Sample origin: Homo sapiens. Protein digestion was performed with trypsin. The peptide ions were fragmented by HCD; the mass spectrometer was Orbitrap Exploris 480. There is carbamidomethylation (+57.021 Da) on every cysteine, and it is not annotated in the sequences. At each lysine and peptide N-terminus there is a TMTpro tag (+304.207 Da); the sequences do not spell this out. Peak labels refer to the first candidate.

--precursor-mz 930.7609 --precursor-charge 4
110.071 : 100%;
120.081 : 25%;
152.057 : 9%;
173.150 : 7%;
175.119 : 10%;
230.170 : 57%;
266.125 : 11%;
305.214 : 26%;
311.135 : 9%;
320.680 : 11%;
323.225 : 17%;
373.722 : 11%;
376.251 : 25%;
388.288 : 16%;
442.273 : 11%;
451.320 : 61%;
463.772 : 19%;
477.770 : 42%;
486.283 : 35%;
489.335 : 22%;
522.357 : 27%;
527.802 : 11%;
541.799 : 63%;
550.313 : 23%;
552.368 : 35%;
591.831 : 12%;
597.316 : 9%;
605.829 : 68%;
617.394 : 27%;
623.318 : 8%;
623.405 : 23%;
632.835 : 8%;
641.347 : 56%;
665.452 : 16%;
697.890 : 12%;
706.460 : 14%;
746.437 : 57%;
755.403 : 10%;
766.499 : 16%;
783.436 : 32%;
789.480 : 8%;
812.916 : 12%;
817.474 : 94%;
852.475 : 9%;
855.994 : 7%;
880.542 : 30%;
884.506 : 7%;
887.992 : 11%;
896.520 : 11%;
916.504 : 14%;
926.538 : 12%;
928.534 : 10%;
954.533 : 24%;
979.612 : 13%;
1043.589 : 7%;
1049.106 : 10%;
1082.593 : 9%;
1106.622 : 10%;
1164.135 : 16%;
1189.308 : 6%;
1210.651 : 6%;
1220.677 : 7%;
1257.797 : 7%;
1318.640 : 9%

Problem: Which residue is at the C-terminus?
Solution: Lysine, i.e. K.

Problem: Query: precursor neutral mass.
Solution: 3719.014 Da, obtained as 4 × (m/z − 1.00728).

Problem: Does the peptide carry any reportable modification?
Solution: No, there is none to report.

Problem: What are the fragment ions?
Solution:
  451.320 y1
  376.251 b1
  489.335 b2
  617.394 b3
  746.437 b4
  817.474 b5
  954.533 b6
  477.770 b6^2+
  1082.593 b7
  541.799 b7^2+
  1210.651 b8
  605.829 b8^2+
  641.347 b9^2+
  697.890 b10^2+
  755.403 b11^2+
  812.916 b12^2+
  597.316 b8-NH3^2+
  632.835 b9-NH3^2+
  789.480 a5
  926.538 a6
  266.125 internal-HQ
  110.071 imm(H)
  305.214 tag ion

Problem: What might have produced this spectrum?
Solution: ALQEAHQQALDDLQAEEDKVNSLNK
P(correct): 90%

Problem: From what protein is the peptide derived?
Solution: Myosin-3 (MYH3, P11055), residues 999 to 1023.

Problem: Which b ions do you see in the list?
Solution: b1, b2, b3, b4, b5, b6, b7, b8, b9, b10, b11 and b12.